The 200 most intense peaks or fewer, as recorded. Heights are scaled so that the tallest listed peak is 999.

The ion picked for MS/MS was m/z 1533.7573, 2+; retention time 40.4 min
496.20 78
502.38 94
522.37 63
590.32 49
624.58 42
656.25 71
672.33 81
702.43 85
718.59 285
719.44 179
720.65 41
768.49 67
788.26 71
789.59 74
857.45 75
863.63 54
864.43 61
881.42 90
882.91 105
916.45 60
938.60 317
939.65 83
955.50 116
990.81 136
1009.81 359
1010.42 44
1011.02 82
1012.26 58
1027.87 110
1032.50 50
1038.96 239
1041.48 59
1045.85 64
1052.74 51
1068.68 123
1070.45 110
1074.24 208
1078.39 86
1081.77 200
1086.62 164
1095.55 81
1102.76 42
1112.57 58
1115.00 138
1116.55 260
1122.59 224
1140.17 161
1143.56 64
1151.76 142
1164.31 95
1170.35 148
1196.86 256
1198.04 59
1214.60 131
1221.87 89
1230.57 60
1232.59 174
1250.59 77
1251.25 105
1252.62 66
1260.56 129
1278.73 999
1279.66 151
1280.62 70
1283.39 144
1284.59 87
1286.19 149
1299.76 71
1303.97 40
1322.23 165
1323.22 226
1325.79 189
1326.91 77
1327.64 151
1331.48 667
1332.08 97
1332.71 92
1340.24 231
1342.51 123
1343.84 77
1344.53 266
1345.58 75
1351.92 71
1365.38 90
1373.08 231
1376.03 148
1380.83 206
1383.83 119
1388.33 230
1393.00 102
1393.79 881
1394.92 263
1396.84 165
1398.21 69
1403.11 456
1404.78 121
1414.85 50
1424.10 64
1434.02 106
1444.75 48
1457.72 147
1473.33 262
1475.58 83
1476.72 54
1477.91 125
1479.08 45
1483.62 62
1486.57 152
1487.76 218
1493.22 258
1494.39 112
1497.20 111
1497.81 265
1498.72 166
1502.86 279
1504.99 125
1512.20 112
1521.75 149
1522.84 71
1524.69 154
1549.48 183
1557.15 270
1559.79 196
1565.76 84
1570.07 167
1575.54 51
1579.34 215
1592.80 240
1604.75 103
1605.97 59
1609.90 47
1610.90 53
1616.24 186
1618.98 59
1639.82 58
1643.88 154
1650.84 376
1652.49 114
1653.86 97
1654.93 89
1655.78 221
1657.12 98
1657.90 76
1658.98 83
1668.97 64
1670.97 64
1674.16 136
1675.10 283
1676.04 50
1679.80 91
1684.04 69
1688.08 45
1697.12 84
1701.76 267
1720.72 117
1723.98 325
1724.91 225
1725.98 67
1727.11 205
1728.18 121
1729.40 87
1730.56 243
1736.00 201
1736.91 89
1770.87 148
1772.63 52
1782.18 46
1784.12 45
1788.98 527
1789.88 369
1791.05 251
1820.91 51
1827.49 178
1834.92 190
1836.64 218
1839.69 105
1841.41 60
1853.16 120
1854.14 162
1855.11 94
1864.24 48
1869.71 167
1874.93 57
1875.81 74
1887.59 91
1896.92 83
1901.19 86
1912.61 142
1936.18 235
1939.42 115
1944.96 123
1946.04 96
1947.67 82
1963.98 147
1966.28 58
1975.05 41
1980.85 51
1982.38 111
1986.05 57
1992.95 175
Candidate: EYIGPIDQGIQEAMQN(+0.98)GVLAGYPVIDFK (confidence 0.90)
Share of listed intensity explained: 29%
Bonds covered: 16 of 27
Neutral mass: 3065.500 Da
Order not shown by the fragments: E1-I3, G4-Q8, G9-I10, P23-V24, I25-K28
Assignments:
y4	522.37
y6	718.59
y7-H2O	863.63
y7	881.42
b8	916.45
y8	938.60
y8 isotope	939.65
b9-H2O	955.50
y9	1009.81
b10-H2O	1068.68
b10	1086.62
y10	1122.59
b11	1214.60
y11	1221.87
y12	1278.73
y12 isotope	1279.66
b12-H2O	1325.79
y25++	1331.48
b12	1343.84
y13	1393.79
y13 isotope	1394.92
b13-H2O	1396.84
b13	1414.85
y14	1521.75
y14 isotope	1522.84
b15-H2O	1655.78
y16	1723.98
y16 isotope	1724.91
b16-H2O	1770.87
b16	1788.98
b16 isotope	1789.88
y17	1853.16
y17 isotope	1854.14
b18	1944.96
b18 isotope	1946.04

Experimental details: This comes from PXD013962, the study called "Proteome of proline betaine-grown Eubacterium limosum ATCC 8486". This sample is of Eubacterium limosum origin. Conditions of this sample: strain: ATCC 8486; material: cells; medium: defined medium with 50 mM proline betaine; treatment: growth substrate proline betaine. For digestion, trypsin was used. MS used: Orbitrap Fusion. The fragment scans are low resolution (about ±0.5 m/z).